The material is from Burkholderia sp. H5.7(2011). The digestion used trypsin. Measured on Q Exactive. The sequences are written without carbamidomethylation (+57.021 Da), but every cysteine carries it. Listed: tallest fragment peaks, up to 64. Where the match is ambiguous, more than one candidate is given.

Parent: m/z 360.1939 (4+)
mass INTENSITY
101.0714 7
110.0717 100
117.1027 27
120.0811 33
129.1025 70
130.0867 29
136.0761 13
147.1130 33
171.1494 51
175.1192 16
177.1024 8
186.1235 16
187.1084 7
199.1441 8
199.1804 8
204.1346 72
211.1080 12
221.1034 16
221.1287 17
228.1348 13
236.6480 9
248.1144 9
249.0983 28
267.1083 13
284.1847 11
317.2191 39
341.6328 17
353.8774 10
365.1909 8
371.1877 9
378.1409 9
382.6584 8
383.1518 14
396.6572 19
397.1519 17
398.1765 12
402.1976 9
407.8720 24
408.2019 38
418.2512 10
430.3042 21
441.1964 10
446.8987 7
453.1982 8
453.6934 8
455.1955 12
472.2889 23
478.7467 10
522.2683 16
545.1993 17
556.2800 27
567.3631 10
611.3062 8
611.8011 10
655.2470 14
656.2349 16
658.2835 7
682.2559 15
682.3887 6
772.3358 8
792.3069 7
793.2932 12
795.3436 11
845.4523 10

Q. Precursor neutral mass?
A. 1436.746 Da [(m/z − 1.00728) × 4].

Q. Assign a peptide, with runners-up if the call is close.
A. VVQHEYDHLIGK [almost certain, 99%]

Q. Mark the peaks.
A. 101.07 Imm-Q, 110.07 Imm-H, 129.10 y(1)-18, 130.09 y(1)-17, 136.08 Imm-Y, 147.11 y(1), 171.15 a(2), 186.12 y(2)-18, 187.11 y(2)-17, 199.14 b(2), 204.13 y(2), 228.13 y(6)^3, 249.10 HE-18 internal, 267.11 HE internal, 284.18 y(5)^2, 317.22 y(3), 365.19 VQH internal, 371.19 y(9)^3, 430.30 y(4), 446.90 y(11)^3, 478.75 y(8)-18^2, 545.20 HEYD internal, 556.28 y(9)^2, 567.36 y(5), 611.31 y(10)-18^2, 611.80 y(10)-17^2, 682.39 y(6), 845.45 y(7)

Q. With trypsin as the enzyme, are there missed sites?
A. The peptide contains none.

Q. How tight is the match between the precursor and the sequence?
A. Expected m/z 360.1926; deviation +3.7 ppm.

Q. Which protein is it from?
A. Peptide deformylase (def_1, A0AAE8NA88, Burkholderia cepacia), residues 138 to 149 (not unique: other genes encoding it, 2).

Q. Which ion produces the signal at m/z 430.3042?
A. For m/z 430.3042, the assignment is y(4): the last 4 residues (LIGK), charge 1+.